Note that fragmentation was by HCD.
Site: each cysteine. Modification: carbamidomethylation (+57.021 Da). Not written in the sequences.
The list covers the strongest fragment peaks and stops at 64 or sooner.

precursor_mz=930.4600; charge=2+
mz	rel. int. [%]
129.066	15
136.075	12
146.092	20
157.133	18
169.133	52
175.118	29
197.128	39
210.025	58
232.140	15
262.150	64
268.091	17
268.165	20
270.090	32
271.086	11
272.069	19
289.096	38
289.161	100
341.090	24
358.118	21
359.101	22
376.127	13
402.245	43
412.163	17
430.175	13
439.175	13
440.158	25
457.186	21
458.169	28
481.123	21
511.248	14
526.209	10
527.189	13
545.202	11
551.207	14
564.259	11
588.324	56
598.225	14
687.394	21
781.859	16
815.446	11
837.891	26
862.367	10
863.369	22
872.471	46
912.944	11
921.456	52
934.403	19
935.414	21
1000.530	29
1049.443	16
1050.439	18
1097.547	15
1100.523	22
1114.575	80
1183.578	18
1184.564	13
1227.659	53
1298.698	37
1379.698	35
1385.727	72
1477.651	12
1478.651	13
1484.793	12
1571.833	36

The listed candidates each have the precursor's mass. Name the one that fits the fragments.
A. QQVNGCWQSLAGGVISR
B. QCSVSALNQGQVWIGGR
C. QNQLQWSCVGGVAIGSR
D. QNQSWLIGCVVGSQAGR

The peptide is QCSVSALNQGQVWIGGR (B).

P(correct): 0.99
Fragment matches:
175.118 → y1
232.140 → y2
271.086 → b2-H2O
272.069 → b2-NH3
289.096 → b2
289.161 → y3
358.118 → b3-H2O
359.101 → b3-NH3
376.127 → b3
402.245 → y4
457.186 → b4-H2O
458.169 → b4-NH3
545.202 → b5-NH3
588.324 → y5
687.394 → y6
815.446 → y7
872.471 → y8
921.456 → precursor-H2O++
1000.530 → y9
1097.547 → y10-NH3
1114.575 → y10
1227.659 → y11
1298.698 → y12
1385.727 → y13
1484.793 → y14
1571.833 → y15